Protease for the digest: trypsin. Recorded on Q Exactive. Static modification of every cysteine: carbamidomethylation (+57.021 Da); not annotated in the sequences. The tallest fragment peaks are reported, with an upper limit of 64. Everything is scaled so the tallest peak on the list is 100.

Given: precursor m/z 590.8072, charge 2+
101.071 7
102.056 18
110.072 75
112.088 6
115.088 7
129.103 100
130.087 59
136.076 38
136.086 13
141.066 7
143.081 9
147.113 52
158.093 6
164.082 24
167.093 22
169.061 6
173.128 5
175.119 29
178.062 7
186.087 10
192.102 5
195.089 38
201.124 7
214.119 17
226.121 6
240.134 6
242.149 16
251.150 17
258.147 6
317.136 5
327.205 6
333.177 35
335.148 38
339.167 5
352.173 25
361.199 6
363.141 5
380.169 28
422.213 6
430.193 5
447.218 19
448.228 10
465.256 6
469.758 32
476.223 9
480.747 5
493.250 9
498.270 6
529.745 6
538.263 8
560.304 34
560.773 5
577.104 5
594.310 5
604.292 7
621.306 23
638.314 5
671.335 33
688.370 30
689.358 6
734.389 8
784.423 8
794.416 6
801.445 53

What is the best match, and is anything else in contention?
{"ANGHLQLNGEK": 0.99}

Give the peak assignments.
147.113 y1, 333.177 y3, 447.218 y4, 560.304 y5, 688.370 y6, 801.445 y7, 469.758 y8++, 498.270 y9++, 186.087 b2, 380.169 b4, 493.250 b5, 621.306 b6, 734.389 b7, 129.103 y1-H2O, 130.087 y1-NH3, 258.147 y2-H2O, 430.193 y4-NH3, 671.335 y6-NH3, 784.423 y7-NH3, 169.061 b2-NH3, 363.141 b4-NH3, 476.223 b5-NH3, 604.292 b6-NH3, 158.093 a2, 352.173 a4, 465.256 a5, 167.093 int. GH-CO, 195.089 int. GH, 242.149 int. LQ, 251.150 int. HL, 422.213 int. NGHL, 101.071 imm Q, 102.056 imm E, 110.072 imm H

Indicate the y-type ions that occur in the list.
y1, y3, y4, y5, y6, y7, y8 and y9.

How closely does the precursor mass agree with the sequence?
Calc. m/z 590.8071, error +0.2 ppm.

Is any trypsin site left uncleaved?
None present.